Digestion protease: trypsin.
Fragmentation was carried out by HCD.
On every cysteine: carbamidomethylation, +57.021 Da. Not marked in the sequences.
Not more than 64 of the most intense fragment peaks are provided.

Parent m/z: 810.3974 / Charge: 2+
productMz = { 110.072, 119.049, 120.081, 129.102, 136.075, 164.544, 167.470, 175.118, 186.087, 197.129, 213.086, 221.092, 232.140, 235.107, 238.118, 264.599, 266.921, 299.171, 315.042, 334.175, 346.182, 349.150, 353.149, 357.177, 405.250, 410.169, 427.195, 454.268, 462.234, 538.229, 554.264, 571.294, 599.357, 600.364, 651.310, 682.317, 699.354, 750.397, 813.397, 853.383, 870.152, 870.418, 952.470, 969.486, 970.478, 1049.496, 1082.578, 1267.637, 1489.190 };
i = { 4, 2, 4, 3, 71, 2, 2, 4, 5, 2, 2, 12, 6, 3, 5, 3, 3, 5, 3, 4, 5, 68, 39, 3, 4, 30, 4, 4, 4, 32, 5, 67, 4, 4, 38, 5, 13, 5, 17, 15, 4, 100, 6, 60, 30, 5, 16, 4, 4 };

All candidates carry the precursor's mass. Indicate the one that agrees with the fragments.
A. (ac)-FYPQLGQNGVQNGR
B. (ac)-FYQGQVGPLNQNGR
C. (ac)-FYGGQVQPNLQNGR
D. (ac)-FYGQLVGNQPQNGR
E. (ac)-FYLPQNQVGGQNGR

D

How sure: firm
Marked peaks: {"imm. F": 120.081, "imm. Y": 136.075, "y1+": 175.118, "int GQ": 186.087, "int YG": 221.092, "y2+": 232.140, "int GQL": 299.171, "y3+": 346.182, "int YGQ": 349.150, "b2+": 353.149, "b3+": 410.169, "y8-NH3++": 427.195, "int YGQL": 462.234, "b4+": 538.229, "y5-NH3+": 554.264, "y5+": 571.294, "b5+": 651.310, "y6-NH3+": 682.317, "y6+": 699.354, "y7+": 813.397, "y8-NH3+": 853.383, "y8+": 870.418, "y9-NH3+": 952.470, "y9+": 969.486, "b9+": 1049.496, "y10+": 1082.578, "y12+": 1267.637}